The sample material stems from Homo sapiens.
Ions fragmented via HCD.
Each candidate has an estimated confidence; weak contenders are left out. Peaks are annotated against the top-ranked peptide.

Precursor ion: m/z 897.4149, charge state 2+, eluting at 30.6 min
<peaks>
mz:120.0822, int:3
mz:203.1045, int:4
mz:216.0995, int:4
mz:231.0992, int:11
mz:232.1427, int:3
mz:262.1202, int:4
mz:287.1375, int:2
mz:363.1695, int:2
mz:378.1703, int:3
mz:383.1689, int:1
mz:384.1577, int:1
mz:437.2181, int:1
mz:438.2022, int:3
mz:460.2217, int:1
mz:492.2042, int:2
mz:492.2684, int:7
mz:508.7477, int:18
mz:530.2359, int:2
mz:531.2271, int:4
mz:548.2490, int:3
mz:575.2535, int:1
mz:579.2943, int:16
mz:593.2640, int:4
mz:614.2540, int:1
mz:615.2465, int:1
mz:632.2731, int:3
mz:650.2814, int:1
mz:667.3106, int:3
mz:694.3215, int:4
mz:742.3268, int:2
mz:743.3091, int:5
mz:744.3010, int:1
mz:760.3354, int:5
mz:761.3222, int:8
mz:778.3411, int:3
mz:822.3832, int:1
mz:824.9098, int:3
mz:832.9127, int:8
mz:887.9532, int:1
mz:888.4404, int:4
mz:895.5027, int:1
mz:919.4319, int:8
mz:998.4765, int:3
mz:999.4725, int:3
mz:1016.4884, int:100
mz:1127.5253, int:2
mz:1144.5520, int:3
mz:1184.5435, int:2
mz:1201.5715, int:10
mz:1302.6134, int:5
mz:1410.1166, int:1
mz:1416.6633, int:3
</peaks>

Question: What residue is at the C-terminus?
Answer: R = arginine.

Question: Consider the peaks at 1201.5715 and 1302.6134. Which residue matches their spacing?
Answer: The difference is 101.0419, which corresponds to threonine (T), residue mass 101.0477.

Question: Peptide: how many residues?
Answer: Number of residues: 16.

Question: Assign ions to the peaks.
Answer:
* 232.1427 = y2 +GR
* 579.2943 = y5 +SPY
* 694.3215 = y6 +D
* 822.3832 = y7 +Q
* 919.4319 = y8 +P
* 460.2217 = y8²⁺
* 1016.4884 = y9 +P
* 508.7477 = y9²⁺
* 1144.5520 = y10 +Q
* 1201.5715 = y11 +G
* 1302.6134 = y12 +T
* 1416.6633 = y13 +N
* 231.0992 = b2 +TE
* 378.1703 = b3 +F
* 593.2640 = b5 +NT
* 650.2814 = b6 +G
* 778.3411 = b7 +Q
* 998.4765 = y9-H2O
* 999.4725 = y9-NH3
* 1127.5253 = y10-NH3
* 1184.5435 = y11-NH3
* 575.2535 = b5-H2O
* 632.2731 = b6-H2O
* 760.3354 = b7-H2O
* 761.3222 = b7-NH3
* 203.1045 = a2
* 216.0995 = NT internal
* 262.1202 = FN internal
* 287.1375 = TGQ internal
* 363.1695 = FNT internal
* 438.2022 = PPQD internal
* 120.0822 = F immonium

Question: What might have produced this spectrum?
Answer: TEFNTGQPPQDSPYGR
Certainty: near certain, 99%

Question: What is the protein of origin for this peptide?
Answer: Phytanoyl-CoA hydroxylase-interacting protein (PHYHIP, Q92561), residues 188 to 203.